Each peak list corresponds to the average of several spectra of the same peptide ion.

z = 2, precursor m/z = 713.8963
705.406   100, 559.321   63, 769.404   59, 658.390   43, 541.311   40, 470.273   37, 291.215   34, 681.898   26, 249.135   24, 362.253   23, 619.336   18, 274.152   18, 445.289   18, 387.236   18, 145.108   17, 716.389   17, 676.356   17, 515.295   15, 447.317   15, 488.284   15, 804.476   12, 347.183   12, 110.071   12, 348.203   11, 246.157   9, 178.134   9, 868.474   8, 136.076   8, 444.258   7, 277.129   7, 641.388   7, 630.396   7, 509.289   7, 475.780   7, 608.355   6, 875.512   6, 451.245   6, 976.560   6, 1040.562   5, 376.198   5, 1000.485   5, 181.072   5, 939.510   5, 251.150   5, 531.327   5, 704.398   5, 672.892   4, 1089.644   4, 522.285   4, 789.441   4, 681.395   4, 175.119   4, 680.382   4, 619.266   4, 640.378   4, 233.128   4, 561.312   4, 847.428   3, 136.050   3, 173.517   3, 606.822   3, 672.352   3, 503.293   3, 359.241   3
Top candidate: [iTRAQ4plex]-ELTAVPYM[Oxidation]AK[iTRAQ4plex], probability 99%
Mods: an iTRAQ 4-plex tag on the N-terminus, oxidation on M8 and an iTRAQ 4-plex tag on K10
Elemental formula: C59[13C]6H107N13[15N]2O18S
Calculated monoisotopic mass: 1425.7781 Da
Explained intensity: 66%
Bond coverage: 9 of 9
Order taken from the database: none
Fragment ions:
705.406   100 <y5-CH4SO>, 559.321   63 <b4>, 769.404   59 <y5>, 658.390   43 <b5>, 541.311   40 <b4-H2O>, 470.273   37 <?>, 291.215   34 <y1>, 681.898   26 <p-CH4SO(2+)>, 249.135   24 <?>, 362.253   23 <y2>, 619.336   18 <?>, 274.152   18 <b1>, 445.289   18 <y3-CH4SO>, 387.236   18 <b2>, 145.108   17 <tag ion>, 716.389   17 <?>, 676.356   17 <?>, 515.295   15 <?>, 447.317   15 <?>, 488.284   15 <b3>, 804.476   12 <y6-CH4SO>, 347.183   12 <?>, 110.071   12 <?>, 348.203   11 <?>, 246.157   9 <a1>, 178.134   9 <?>, 868.474   8 <y6>, 136.076   8 <imm. Y>, 444.258   7 <?>, 277.129   7 <?>, 641.388   7 <?>, 630.396   7 <a5>, 509.289   7 <y3>, 475.780   7 <?>, 608.355   6 <y4-CH4SO>, 875.512   6 <y7-CH4SO>, 451.245   6 <?>, 976.560   6 <y8-CH4SO>, 1040.562   5 <y8>, 376.198   5 <?>, 1000.485   5 <?>, 181.072   5 <?>, 939.510   5 <y7>, 251.150   5 <?>, 531.327   5 <a4>, 704.398   5 <?>, 672.892   4 <?>, 1089.644   4 <y9-CH4SO>, 522.285   4 <?>, 789.441   4 <?>, 681.395   4 <?>, 175.119   4 <?>, 680.382   4 <?>, 619.266   4 <?>, 640.378   4 <b5-H2O>, 233.128   4 <?>, 561.312   4 <?>, 847.428   3 <?>, 136.050   3 <?>, 173.517   3 <?>, 606.822   3 <?>, 672.352   3 <y4>, 503.293   3 <?>, 359.241   3 <a2>

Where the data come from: The material is from Plasmodium falciparum. The peptide ions were fragmented by HCD.